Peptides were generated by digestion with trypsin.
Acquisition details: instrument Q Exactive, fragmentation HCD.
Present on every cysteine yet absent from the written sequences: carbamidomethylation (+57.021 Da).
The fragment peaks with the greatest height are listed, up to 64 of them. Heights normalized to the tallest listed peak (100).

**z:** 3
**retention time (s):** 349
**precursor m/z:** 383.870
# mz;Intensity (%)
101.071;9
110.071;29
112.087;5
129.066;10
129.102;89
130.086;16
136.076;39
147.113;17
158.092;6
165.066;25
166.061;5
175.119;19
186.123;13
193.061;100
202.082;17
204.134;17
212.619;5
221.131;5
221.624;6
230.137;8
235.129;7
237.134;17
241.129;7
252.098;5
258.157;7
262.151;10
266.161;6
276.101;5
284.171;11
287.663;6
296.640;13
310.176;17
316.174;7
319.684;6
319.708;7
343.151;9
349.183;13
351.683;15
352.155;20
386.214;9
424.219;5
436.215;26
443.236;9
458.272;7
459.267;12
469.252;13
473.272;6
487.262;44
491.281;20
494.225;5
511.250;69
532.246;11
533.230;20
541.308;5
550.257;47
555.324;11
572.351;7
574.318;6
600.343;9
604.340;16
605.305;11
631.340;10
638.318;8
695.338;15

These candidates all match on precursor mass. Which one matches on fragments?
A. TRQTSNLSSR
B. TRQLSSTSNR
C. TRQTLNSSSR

The answer is C. Matched fragment ions of the b and y series: 6 for A, 3 for B and 9 for C.

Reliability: 0.99
Ions assigned:
imm. Q	101.071
imm. R-NH3	112.087
y(1)-NH3	158.092
y(1)	175.119
b(4)-H2O++	235.129
b(2)-NH3	241.129
b(2)	258.157
y(2)	262.151
y(3)	349.183
b(3)	386.214
y(4)	436.215
a(4)	459.267
b(4)-H2O	469.252
b(4)	487.262
y(5)-H2O	532.246
y(5)-NH3	533.230
y(5)	550.257
a(5)	572.351
b(5)	600.343